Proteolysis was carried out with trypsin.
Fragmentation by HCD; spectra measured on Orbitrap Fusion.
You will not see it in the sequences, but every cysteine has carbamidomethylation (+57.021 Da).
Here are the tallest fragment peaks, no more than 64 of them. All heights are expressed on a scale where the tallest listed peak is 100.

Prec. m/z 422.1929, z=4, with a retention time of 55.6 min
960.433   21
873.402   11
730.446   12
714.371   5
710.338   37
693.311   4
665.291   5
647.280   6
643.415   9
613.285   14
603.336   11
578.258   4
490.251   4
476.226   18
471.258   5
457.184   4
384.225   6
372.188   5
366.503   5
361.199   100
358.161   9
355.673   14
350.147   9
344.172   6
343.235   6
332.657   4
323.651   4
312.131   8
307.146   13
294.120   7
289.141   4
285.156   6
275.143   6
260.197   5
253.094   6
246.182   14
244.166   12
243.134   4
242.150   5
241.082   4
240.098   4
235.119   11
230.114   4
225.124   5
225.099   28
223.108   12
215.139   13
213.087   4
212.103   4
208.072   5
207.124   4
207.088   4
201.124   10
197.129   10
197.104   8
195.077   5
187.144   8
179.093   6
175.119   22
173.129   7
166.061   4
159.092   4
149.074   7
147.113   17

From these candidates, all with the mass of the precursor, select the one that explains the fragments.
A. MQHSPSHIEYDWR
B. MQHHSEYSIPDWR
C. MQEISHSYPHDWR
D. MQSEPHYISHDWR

C, which is MQEISHSYPHDWR.

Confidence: 99%
Explained peaks: y1 +R 175.119 | y2 +W 361.199 | y3 +D 476.226 | y4 +H 613.285 | y4²⁺ 307.146 | y5 +P 710.338 | y5²⁺ 355.673 | y6 +Y 873.402 | y7 +S 960.433 | y8³⁺ +H 366.503 | y2-NH3 344.172 | y5-NH3 693.311 | internal-IS-CO 173.129 | internal-SH-CO 197.104 | internal-IS 201.124 | internal-SH-H2O 207.088 | internal-PH-CO 207.124 | internal-EI-CO 215.139 | internal-SH 225.099 | internal-EI-H2O 225.124 | internal-PH 235.119 | internal-EI 243.134 | internal-HD 253.094 | internal-SHS-H2O 294.120 | internal-SHS 312.131 | internal-PHD 350.147 | imm W 159.092